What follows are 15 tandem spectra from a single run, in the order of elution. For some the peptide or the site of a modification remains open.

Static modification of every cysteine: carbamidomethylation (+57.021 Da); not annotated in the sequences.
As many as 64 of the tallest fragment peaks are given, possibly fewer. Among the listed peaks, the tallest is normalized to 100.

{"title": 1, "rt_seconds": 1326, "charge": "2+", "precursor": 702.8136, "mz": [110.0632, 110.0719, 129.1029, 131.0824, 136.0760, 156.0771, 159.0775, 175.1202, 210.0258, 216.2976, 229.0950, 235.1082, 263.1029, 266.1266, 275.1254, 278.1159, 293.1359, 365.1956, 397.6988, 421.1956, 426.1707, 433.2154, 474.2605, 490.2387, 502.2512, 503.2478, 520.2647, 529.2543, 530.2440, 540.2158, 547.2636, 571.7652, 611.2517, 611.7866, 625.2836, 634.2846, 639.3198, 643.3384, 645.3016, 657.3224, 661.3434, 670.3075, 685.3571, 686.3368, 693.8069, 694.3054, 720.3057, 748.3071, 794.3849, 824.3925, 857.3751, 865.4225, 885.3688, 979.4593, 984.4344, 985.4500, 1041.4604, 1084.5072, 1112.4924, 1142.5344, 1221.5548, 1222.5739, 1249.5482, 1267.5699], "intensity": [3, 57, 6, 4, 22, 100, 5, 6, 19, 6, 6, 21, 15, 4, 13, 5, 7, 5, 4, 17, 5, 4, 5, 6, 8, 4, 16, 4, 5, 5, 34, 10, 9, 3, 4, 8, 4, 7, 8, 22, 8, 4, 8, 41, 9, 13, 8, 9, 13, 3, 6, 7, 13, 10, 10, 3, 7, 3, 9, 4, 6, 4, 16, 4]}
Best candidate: DFYNAHHVGAHH (high)
PTMs: none; Calculated mass: 1403.6119 Da; Precursor mass error: +0.5 ppm; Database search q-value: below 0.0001
Annotation: 156.0771 -> y1, 110.0719 -> imm. H, 657.3224 -> y6, 136.0760 -> imm. Y, 235.1082 -> a2, 421.1956 -> y4, 520.2647 -> y5, 1249.5482 -> b11, 263.1029 -> b2, 694.3054 -> precursor-NH3++, 275.1254 -> y2-H2O, 794.3849 -> y7, 885.3688 -> b7, 979.4593 -> y9, 984.4344 -> b8, 571.7652 -> y10++, 748.3071 -> b6, 1112.4924 -> b10, 693.8069 -> precursor-H2O++, 611.2517 -> b5, 645.3016 -> y11++, 865.4225 -> y8, 293.1359 -> y2, 1041.4604 -> b9, 1221.5548 -> a11, 857.3751 -> a7, 490.2387 -> y9++, 426.1707 -> b3, 278.1159 -> internal YN, 540.2158 -> b4, 365.1956 -> internal HVGA, 266.1266 -> internal GAH, 1142.5344 -> y10, 625.2836 -> b11++, 397.6988 -> y7++, 433.2154 -> y8++, 1084.5072 -> a10

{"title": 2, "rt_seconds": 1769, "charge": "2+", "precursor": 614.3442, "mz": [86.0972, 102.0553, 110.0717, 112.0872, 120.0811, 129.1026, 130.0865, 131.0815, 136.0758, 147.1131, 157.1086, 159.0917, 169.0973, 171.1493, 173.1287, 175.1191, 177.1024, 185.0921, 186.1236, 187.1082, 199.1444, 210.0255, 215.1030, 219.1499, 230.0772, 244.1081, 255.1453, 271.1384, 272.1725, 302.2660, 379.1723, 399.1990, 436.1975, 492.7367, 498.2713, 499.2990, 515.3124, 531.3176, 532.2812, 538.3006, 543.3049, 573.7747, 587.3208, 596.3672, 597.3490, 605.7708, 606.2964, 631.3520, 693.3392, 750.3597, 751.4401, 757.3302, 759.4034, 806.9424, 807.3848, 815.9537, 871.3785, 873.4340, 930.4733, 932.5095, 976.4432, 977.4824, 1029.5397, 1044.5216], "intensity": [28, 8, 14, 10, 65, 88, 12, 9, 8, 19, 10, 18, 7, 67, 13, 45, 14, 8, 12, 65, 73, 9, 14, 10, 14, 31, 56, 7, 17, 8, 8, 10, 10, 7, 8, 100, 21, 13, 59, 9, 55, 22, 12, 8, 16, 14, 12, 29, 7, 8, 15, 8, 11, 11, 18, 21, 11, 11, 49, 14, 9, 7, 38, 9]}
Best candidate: VVVGNQVGTAQR (high)
PTMs: none; Calculated mass: 1226.6731 Da; Precursor mass error: +0.6 ppm; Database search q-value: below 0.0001
Annotation: 199.1444 -> b2, 171.1493 -> a2, 532.2812 -> y5, 930.4733 -> y9, 175.1191 -> y1, 1029.5397 -> y10, 631.3520 -> y6, 759.4034 -> y7, 399.1990 -> internal VGNQ, 157.1086 -> y1-H2O, 112.0872 -> imm. R-NH3, 271.1384 -> internal VGN

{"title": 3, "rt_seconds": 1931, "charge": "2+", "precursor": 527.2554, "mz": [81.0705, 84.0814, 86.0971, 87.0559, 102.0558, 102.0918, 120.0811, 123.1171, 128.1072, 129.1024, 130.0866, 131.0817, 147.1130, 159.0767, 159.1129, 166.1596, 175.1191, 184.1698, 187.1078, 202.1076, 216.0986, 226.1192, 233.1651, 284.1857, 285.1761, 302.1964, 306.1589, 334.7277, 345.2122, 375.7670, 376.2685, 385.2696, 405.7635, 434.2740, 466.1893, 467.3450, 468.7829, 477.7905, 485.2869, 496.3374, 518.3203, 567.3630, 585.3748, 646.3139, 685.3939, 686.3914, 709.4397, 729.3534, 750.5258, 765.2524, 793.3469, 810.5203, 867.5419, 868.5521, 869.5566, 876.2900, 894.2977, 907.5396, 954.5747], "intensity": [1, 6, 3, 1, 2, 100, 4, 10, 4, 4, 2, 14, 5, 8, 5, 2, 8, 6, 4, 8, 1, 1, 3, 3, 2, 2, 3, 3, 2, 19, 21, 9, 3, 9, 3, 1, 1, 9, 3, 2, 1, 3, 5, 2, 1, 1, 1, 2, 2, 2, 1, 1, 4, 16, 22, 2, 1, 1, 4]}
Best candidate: FLM[+15.9949]GSEPTR (fairly high)
PTMs: oxidation on M3; Calculated mass: 1052.4961 Da; Precursor mass error: +0.2 ppm; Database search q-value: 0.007
Annotation: 175.1191 -> y1, 120.0811 -> imm. F, 233.1651 -> a2, 86.0971 -> imm. L/I, 646.3139 -> y6, 102.0558 -> imm. E, 729.3534 -> y7-CH4SO, 793.3469 -> y7
Apparently also in the isolation window: VSGPVRLPTK/2 at m/z 527.32, with 147.1130 -> y1, 187.1078 -> b2, 345.2122 -> y3, 709.4397 -> b7, 810.5203 -> y7, 867.5419 -> y8, 907.5396 -> b9, 954.5747 -> y9

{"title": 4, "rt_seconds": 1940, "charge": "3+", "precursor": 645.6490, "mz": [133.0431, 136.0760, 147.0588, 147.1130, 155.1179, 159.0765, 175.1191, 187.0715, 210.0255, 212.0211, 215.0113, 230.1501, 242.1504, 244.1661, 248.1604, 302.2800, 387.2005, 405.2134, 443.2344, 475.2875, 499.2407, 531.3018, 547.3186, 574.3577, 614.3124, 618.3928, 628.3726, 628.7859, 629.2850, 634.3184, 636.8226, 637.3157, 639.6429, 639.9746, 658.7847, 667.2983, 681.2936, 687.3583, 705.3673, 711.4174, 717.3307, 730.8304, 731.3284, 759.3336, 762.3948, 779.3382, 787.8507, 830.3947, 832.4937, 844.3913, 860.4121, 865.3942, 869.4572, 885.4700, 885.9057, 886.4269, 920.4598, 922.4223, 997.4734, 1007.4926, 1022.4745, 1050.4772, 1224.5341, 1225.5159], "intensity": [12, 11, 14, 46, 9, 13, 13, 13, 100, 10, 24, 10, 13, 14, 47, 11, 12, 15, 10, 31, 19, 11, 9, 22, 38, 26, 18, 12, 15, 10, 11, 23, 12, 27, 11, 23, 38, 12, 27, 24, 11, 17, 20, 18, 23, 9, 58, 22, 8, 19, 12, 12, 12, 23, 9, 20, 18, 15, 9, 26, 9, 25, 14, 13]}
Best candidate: R[+14.0157]LFNSSCGQCHVGGITK (fairly high)
PTMs: methylation on R1; Calculated mass: 1933.9251 Da; Precursor mass error: +0.0 ppm; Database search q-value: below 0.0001
Annotation: 787.8507 -> b14++, 248.1604 -> y2, 147.1130 -> y1, 681.2936 -> b11++, 475.2875 -> y5, 639.9746 -> precursor-NH3+++, 711.4174 -> y7, 574.3577 -> y6, 731.3284 -> b12++ 13C, 844.3913 -> b15++, 759.3336 -> b13++, 730.8304 -> b12++, 1224.5341 -> b10, 133.0431 -> imm. C(cam), 639.6429 -> precursor-H2O+++, 230.1501 -> y2-H2O, 779.3382 -> b14-NH3++, 885.9057 -> b16-H2O++

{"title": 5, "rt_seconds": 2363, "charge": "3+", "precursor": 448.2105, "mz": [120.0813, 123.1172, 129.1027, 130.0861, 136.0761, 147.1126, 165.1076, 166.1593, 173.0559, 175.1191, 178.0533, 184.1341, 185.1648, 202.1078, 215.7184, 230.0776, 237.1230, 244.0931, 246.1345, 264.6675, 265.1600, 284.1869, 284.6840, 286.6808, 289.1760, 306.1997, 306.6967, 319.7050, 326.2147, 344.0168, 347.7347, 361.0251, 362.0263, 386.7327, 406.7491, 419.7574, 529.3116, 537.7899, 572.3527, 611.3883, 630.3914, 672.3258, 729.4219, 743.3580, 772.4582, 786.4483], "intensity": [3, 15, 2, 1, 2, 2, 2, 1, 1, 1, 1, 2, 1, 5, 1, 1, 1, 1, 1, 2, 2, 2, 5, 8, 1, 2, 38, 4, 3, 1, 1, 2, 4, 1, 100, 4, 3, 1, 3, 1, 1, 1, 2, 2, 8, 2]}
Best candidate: DGGADALASHMAAR (fairly high)
PTMs: none; Calculated mass: 1341.6095 Da; Precursor mass error: +0.1 ppm; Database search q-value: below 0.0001
Annotation: 743.3580 -> y7, 175.1191 -> y1, 173.0559 -> b2, 230.0776 -> b3, 672.3258 -> y6

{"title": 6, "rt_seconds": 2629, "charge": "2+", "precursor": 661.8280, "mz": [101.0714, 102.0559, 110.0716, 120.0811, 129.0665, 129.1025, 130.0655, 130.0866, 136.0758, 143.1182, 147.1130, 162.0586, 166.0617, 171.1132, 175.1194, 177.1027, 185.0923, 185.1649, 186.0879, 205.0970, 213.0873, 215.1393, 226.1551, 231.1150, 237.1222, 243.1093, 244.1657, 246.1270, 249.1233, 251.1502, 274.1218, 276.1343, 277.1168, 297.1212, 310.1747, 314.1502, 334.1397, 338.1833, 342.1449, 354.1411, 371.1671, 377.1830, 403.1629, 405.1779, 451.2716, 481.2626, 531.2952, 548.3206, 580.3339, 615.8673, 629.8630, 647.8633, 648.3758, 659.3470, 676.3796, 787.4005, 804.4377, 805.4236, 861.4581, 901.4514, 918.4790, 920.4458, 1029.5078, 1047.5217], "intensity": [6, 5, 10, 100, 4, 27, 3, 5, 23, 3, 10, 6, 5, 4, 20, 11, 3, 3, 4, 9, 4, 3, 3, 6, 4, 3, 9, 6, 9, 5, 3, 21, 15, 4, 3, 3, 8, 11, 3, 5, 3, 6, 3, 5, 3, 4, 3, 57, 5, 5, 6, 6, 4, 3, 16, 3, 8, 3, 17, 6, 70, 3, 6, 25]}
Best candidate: AGFEGGQQPLYR (high)
PTMs: none; Calculated mass: 1321.6415 Da; Precursor mass error: -0.0 ppm; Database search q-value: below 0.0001
Annotation: 120.0811 -> imm. F, 918.4790 -> y8, 548.3206 -> y4, 1047.5217 -> y9, 136.0758 -> imm. Y, 276.1343 -> b3, 175.1194 -> y1, 861.4581 -> y7, 676.3796 -> y5, 277.1168 -> internal FE, 338.1833 -> y2, 177.1027 -> internal GF-CO, 205.0970 -> internal GF, 249.1233 -> internal FE-CO, 804.4377 -> y6, 334.1397 -> internal GFE, 901.4514 -> y8-NH3, 377.1830 -> a4, 1029.5078 -> y9-H2O, 101.0714 -> a2, 102.0559 -> imm. E, 405.1779 -> b4, 186.0879 -> internal GQ, 129.0665 -> b2, 243.1093 -> internal GGQ, 531.2952 -> y4-NH3, 451.2716 -> y3, 371.1671 -> internal GGQQ, 659.3470 -> y5-NH3

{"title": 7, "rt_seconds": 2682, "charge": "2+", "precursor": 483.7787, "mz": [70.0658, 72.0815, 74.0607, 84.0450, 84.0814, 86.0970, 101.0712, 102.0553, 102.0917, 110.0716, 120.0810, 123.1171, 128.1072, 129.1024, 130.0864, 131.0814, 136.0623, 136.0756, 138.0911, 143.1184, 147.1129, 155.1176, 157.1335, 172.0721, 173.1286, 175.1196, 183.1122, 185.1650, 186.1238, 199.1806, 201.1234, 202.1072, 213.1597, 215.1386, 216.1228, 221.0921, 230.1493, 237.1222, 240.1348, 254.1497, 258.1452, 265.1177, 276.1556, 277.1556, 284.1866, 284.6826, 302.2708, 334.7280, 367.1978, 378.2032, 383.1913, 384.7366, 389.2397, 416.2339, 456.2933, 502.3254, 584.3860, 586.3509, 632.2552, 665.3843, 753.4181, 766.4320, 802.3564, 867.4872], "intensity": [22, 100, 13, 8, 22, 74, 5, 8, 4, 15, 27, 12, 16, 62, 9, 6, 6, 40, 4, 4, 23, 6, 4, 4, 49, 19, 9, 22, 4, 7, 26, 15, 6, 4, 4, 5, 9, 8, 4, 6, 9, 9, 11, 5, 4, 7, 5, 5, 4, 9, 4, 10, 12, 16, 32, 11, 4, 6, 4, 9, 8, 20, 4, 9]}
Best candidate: VTTYLLEK (high)
PTMs: none; Calculated mass: 965.5433 Da; Precursor mass error: -0.5 ppm; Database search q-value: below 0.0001
Annotation: 72.0815 -> imm. V, 86.0970 -> imm. L/I, 129.1024 -> y1-H2O, 173.1286 -> a2, 136.0756 -> imm. Y, 201.1234 -> b2, 147.1129 -> y1, 84.0814 -> imm. K-NH3, 766.4320 -> y6, 74.0607 -> imm. T, 389.2397 -> y3, 502.3254 -> y4, 276.1556 -> y2, 378.2032 -> internal TYL, 265.1177 -> internal TY, 258.1452 -> y2-H2O, 665.3843 -> y5, 867.4872 -> y7, 130.0864 -> y1-NH3, 183.1122 -> b2-H2O, 84.0450 -> imm. E-H2O, 102.0553 -> imm. E, 237.1222 -> internal TY-CO, 277.1556 -> internal YL

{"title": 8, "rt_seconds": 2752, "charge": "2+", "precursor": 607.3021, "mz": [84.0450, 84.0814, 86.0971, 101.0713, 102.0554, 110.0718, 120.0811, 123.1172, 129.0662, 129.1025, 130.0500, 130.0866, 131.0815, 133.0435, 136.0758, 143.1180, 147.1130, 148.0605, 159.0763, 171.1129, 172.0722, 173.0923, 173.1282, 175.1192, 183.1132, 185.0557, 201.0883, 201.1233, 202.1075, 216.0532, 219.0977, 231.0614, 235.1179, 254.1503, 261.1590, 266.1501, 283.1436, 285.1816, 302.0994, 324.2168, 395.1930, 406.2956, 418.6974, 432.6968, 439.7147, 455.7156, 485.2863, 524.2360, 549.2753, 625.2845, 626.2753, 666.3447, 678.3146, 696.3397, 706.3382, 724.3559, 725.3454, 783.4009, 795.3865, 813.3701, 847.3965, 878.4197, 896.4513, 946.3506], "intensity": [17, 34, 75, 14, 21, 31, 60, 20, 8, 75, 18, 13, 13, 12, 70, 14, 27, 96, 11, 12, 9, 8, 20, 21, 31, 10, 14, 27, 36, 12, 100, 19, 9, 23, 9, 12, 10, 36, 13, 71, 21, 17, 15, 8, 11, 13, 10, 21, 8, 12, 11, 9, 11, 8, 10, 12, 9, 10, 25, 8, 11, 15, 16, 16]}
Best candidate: VTAPPAEETVAE (high)
PTMs: none; Calculated mass: 1212.5874 Da; Precursor mass error: +1.9 ppm; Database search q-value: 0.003
Annotation: 219.0977 -> y2, 148.0605 -> y1, 183.1132 -> b2-H2O, 201.1233 -> b2, 795.3865 -> b8, 254.1503 -> b3-H2O, 395.1930 -> internal PPAE, 102.0554 -> imm. E, 524.2360 -> internal PPAEE, 173.1282 -> a2, 130.0500 -> y1-H2O, 84.0450 -> imm. E-H2O, 878.4197 -> b9-H2O, 201.0883 -> y2-H2O, 266.1501 -> internal APP, 625.2845 -> internal PPAEET, 666.3447 -> b7

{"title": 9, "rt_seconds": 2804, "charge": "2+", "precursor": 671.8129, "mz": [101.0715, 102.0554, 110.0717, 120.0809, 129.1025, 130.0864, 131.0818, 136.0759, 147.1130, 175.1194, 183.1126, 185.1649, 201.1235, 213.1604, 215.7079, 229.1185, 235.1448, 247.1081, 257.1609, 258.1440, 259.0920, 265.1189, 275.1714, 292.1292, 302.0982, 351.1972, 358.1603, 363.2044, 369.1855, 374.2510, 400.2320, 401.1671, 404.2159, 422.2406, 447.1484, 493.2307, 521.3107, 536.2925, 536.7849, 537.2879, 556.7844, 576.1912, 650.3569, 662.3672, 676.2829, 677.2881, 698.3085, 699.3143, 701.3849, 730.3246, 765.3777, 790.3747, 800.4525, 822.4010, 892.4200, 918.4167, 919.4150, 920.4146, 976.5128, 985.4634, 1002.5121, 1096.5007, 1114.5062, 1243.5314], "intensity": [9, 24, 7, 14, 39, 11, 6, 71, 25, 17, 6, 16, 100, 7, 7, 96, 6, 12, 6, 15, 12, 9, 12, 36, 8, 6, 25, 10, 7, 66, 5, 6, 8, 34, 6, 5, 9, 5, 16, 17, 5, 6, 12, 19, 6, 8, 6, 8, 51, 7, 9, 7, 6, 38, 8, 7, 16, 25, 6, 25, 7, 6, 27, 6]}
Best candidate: VEEYGDEVFQK (high)
PTMs: none; Calculated mass: 1341.6089 Da; Precursor mass error: +1.8 ppm; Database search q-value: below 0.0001
Annotation: 201.1235 -> a2, 229.1185 -> b2, 136.0759 -> imm. Y, 129.1025 -> y1-H2O, 822.4010 -> y7, 422.2406 -> y3, 1114.5062 -> y9, 147.1130 -> y1, 358.1603 -> b3, 985.4634 -> y8, 102.0554 -> imm. E, 258.1440 -> y2-NH3, 120.0809 -> imm. F, 275.1714 -> y2, 259.0920 -> internal EE, 650.3569 -> y5, 130.0864 -> y1-NH3, 765.3777 -> y6, 521.3107 -> y4, 101.0715 -> imm. Q, 302.0982 -> internal GDE, 257.1609 -> y2-H2O, 1096.5007 -> y9-H2O, 401.1671 -> internal GDEV, 493.2307 -> y8++

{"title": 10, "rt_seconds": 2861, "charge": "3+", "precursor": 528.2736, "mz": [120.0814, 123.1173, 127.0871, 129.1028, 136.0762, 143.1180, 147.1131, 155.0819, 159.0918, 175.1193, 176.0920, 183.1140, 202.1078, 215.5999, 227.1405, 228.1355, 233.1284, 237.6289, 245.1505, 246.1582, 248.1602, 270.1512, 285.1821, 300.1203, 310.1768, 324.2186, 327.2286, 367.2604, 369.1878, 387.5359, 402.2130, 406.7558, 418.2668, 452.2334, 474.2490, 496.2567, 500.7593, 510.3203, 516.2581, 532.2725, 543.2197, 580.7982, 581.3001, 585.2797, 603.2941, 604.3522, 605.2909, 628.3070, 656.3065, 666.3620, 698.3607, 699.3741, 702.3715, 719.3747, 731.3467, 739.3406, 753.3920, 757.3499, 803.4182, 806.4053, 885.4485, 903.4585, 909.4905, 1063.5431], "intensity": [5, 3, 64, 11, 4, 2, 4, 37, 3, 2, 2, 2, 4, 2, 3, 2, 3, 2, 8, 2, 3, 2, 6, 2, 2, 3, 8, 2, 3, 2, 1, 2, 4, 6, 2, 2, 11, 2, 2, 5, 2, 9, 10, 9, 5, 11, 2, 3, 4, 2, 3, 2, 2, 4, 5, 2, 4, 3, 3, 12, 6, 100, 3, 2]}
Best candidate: RVAM[+15.9949]EAGVSGLWYK (fairly high)
PTMs: oxidation on M4; Calculated mass: 1581.7973 Da; Precursor mass error: +1.0 ppm; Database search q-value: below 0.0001
Annotation: 129.1028 -> y1-H2O, 585.2797 -> b5-H2O, 603.2941 -> b5, 731.3467 -> b7, 753.3920 -> y6, 136.0762 -> imm. Y, 147.1131 -> y1, 909.4905 -> y8, 159.0918 -> imm. W, 474.2490 -> b4, 310.1768 -> y2, 666.3620 -> y5, 237.6289 -> b4++, 496.2567 -> y3

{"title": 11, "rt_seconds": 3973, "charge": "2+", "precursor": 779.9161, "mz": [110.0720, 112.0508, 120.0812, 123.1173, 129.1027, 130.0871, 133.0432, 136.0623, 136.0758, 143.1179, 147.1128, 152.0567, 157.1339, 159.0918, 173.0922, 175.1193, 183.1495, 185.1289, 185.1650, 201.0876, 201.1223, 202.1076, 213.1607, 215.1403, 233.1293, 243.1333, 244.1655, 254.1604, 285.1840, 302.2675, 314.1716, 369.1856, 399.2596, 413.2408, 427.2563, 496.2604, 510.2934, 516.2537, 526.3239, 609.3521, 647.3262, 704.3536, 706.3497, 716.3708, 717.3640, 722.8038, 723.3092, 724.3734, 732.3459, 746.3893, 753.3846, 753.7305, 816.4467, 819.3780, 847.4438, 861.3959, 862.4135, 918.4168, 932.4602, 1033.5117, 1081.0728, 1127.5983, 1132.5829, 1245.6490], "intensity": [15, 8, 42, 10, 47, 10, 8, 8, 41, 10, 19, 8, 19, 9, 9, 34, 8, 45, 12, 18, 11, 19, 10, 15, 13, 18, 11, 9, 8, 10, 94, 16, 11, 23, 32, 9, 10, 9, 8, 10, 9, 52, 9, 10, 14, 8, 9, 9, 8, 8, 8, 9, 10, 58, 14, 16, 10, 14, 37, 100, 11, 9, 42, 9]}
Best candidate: IAELVTLDGGGCVVR (high)
PTMs: only the fixed ones; Calculated mass: 1557.8185 Da; Precursor mass error: -0.5 ppm; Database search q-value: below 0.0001
Annotation: 1033.5117 -> y10, 314.1716 -> b3, 819.3780 -> y8, 704.3536 -> y7, 185.1289 -> b2, 1132.5829 -> y11, 932.4602 -> y9, 175.1193 -> y1, 427.2563 -> b4, 413.2408 -> internal AELV, 157.1339 -> a2, 243.1333 -> internal EL, 201.0876 -> internal AE, 215.1403 -> internal TL, 185.1650 -> internal LV-CO, 201.1223 -> internal VT, 399.2596 -> a4, 213.1607 -> internal LV, 647.3262 -> y6, 173.0922 -> internal AE-CO, 526.3239 -> b5, 133.0432 -> imm. C(cam)

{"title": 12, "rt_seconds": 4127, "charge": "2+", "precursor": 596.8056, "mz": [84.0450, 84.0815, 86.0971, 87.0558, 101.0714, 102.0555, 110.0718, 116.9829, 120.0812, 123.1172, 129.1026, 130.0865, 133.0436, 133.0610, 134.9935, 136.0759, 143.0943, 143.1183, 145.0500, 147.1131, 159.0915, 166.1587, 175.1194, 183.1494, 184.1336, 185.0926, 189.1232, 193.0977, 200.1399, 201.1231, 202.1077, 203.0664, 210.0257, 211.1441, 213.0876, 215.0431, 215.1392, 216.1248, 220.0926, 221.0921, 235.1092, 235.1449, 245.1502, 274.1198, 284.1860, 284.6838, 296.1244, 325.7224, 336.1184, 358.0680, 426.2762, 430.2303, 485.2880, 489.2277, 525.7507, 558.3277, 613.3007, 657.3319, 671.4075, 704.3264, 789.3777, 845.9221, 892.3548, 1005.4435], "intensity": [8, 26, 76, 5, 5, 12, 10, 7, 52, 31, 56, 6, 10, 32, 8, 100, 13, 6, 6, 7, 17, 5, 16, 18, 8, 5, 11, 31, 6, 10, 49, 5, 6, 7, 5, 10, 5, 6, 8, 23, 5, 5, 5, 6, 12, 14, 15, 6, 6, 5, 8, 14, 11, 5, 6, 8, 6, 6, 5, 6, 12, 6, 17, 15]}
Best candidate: GYDWLKPISN (high)
PTMs: none; Calculated mass: 1191.5924 Da; Precursor mass error: +3.5 ppm; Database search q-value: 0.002
Annotation: 136.0759 -> imm. Y, 86.0971 -> imm. L/I, 133.0610 -> y1, 193.0977 -> a2, 84.0815 -> imm. K-NH3, 221.0921 -> b2, 159.0915 -> imm. W, 430.2303 -> y4, 558.3277 -> y5, 220.0926 -> y2, 336.1184 -> b3, 203.0664 -> y2-NH3, 671.4075 -> y6, 87.0558 -> imm. N

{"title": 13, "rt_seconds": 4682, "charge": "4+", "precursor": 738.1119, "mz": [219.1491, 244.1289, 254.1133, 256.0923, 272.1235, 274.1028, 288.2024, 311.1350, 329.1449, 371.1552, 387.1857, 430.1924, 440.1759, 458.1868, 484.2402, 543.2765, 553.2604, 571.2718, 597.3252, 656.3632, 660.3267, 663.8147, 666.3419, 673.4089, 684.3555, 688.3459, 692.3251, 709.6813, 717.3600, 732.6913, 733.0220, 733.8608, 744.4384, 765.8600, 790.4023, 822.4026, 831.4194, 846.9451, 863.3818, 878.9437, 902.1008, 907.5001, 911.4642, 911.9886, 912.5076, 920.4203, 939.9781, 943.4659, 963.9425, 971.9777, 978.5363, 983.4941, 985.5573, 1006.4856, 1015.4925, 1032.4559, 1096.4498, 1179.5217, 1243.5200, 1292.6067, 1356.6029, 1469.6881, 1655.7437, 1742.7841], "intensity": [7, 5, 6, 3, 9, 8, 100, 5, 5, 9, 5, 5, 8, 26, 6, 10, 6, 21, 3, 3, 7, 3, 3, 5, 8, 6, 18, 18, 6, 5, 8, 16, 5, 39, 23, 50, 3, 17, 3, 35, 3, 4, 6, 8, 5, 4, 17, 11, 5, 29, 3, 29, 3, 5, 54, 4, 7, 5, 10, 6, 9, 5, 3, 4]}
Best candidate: VFPNMDVMRPADPEETAAAYAAALDRK (low)
Annotation: 571.2718 -> b5-H2O, 733.8608 -> precursor-NH3++++, 1356.6029 -> b12-NH3, 219.1491 -> a2, 673.4089 -> y6, 744.4384 -> y7, 907.5001 -> y8, 978.5363 -> y9, 656.3632 -> y6-NH3
Apparently also in the isolation window: SPSGEIIFGGETM[+15.9949]RFWDLR/3 at m/z 738.69, with 272.1235 -> b3, 288.2024 -> y2, 329.1449 -> b4, 458.1868 -> b5, 684.3555 -> b7, 831.4194 -> b8

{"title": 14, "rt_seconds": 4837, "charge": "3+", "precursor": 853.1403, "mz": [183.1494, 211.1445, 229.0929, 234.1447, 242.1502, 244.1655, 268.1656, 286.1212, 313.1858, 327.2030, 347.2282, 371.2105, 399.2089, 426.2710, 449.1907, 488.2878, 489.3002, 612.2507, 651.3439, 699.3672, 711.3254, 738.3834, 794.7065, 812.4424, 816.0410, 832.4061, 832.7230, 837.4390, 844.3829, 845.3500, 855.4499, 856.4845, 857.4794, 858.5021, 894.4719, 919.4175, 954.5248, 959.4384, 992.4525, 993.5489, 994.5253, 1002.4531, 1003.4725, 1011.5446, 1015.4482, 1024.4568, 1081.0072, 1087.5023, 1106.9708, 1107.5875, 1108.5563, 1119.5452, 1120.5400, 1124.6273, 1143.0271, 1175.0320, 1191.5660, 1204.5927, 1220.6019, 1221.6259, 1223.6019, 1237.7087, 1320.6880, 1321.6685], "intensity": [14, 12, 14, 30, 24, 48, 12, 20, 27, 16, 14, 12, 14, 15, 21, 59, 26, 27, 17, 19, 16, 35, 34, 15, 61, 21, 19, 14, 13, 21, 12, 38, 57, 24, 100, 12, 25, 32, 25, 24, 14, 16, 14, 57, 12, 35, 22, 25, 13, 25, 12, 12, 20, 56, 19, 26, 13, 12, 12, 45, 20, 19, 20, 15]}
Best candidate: VAAAIADKDVGILVNNVGVSYPFPK (high)
PTMs: none; Calculated mass: 2556.3952 Da; Precursor mass error: +1.5 ppm; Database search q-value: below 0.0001
Annotation: 894.4719 -> y8, 488.2878 -> y4, 1011.5446 -> b11, 1124.6273 -> b12, 244.1655 -> y2, 1221.6259 -> y11, 738.3834 -> y6, 313.1858 -> b4, 1107.5875 -> y10, 954.5248 -> b10, 993.5489 -> y9, 242.1502 -> b3, 1320.6880 -> y12, 1237.7087 -> b13, 651.3439 -> y5, 327.2030 -> internal LVN, 426.2710 -> b5, 837.4390 -> y7, 994.5253 -> b11-NH3, 229.0929 -> internal NN, 855.4499 -> b9, 1204.5927 -> y11-NH3

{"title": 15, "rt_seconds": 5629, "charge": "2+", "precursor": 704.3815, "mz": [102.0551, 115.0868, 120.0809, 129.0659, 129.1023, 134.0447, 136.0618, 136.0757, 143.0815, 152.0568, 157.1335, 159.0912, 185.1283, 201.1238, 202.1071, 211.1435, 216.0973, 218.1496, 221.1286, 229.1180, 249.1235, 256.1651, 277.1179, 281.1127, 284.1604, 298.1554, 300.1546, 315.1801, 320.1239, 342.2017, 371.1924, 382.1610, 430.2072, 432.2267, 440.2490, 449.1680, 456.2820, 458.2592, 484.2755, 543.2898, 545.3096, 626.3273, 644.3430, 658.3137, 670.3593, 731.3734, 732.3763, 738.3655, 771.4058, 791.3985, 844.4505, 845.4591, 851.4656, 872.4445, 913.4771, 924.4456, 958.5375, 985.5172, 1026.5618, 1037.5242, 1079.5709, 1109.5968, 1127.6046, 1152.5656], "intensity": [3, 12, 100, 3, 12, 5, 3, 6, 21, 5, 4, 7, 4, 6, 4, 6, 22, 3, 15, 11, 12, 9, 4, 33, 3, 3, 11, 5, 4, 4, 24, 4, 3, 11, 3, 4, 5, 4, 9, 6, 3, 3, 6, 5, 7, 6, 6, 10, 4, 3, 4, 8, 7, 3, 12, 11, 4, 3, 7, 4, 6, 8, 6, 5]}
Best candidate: TNIDLFEMIIAK (fairly high)
PTMs: none; Calculated mass: 1406.7479 Da; Precursor mass error: +0.4 ppm; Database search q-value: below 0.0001
Annotation: 120.0809 -> imm. F, 216.0973 -> b2, 129.1023 -> y1-H2O, 851.4656 -> y7, 201.1238 -> y2-NH3, 1079.5709 -> y9, 342.2017 -> internal IDL, 218.1496 -> y2, 102.0551 -> imm. E
Apparently also in the isolation window: DGFELIADLPGMK/2 at m/z 703.35, with 320.1239 -> b3, 432.2267 -> y4, 449.1680 -> b4, 545.3096 -> y5, 731.3734 -> y7

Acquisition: Taxon: Ectocarpus siliculosus. Digestion: trypsin. The fragmentation method was HCD, and the measurements were made on Q Exactive HF-X.